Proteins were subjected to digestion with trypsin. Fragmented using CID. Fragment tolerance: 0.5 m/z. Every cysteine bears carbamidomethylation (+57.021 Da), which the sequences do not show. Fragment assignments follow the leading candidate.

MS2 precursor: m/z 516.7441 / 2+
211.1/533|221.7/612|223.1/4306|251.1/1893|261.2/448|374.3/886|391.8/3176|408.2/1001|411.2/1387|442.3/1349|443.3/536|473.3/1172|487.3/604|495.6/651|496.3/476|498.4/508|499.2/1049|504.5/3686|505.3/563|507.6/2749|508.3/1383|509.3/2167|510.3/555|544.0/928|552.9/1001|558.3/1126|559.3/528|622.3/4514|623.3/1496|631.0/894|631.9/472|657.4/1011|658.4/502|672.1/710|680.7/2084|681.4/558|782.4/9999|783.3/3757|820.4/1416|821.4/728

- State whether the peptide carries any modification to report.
  No, none.

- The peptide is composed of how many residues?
  Peptide length = 9 residues.

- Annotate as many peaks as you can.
  261.2 y(3), 408.2 y(4), 509.3 y(5), 622.3 y(6), 782.4 y(7), 391.8 y(7)^2+, 473.3 y(8)^2+, 251.1 b(2), 411.2 b(3), 223.1 a(2), 496.3 a(4), 507.6 precursor-18^2+, 510.3 y(5) 13C, 623.3 y(6) 13C, 783.3 y(7) 13C

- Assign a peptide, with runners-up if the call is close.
  SYCLTFGGK
Reliability: confident, 99%